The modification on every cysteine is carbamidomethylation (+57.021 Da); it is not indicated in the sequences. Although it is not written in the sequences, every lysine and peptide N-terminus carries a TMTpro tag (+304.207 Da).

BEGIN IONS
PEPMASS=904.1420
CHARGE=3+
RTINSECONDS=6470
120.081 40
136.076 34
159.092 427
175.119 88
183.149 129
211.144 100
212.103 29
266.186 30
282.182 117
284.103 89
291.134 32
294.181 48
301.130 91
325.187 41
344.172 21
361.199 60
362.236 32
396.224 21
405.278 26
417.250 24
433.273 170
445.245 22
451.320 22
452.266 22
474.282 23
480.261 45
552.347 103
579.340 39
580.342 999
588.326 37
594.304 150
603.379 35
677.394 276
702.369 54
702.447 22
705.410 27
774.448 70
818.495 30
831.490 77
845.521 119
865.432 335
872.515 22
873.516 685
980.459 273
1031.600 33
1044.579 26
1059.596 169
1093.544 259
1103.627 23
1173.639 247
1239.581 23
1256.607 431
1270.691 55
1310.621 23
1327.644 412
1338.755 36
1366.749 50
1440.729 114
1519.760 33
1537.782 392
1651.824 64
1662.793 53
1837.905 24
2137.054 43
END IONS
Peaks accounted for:
mz,ion
120.081,imm. F
136.076,imm. Y
159.092,imm. W
175.119,y1
183.149,int(PL-CO)
211.144,int(PL)
212.103,int(NP)
282.182,int(PLA)
294.181,int(PPV)
301.130,int(WN)
325.187,int(NPL)
344.172,y2-NH3
361.199,y2
362.236,b1
396.224,int(NPLA)
405.278,a2
433.273,b2
445.245,int(PLAY)
474.282,y3
480.261,int(PPVW)
552.347,a3
580.342,b3
588.326,y4
594.304,int(PPVWN)
677.394,b4
702.369,y5
774.448,b5
845.521,a6
865.432,y6
873.516,b6
980.459,y7
1031.600,a7
1059.596,b7
1093.544,y8
1173.639,b8
1239.581,y9-NH3
1256.607,y9
1270.691,b9
1310.621,y10-NH3
1327.644,y10
1366.749,b10-NH3
1440.729,y11
1519.760,y12-H2O
1537.782,y12
1651.824,y13
1837.905,y14
Possible sequences: {"GAFPPVWNPLAYLDYNNLWR": "99%"}
Molecular formula: C125[13C]7H185N29[15N]2O31; Monoisotopic mass: 2709.4028 Da; Error: +0.5 ppm; Matched intensity: 91%; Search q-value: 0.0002; Observed mass: 2709.404 Da; Residues whose order the peaks leave open: none

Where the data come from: This one is from Rattus norvegicus. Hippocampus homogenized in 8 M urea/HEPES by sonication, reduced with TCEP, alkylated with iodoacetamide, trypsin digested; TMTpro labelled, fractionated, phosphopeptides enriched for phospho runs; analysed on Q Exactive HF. Recorded for this sample: material: hippocampus; time: young adult (8 weeks old at start); tmt mix: ethanol gavage and water gavage rats; fraction: 3. Cleavage enzyme: trypsin. Measured on Q Exactive HF.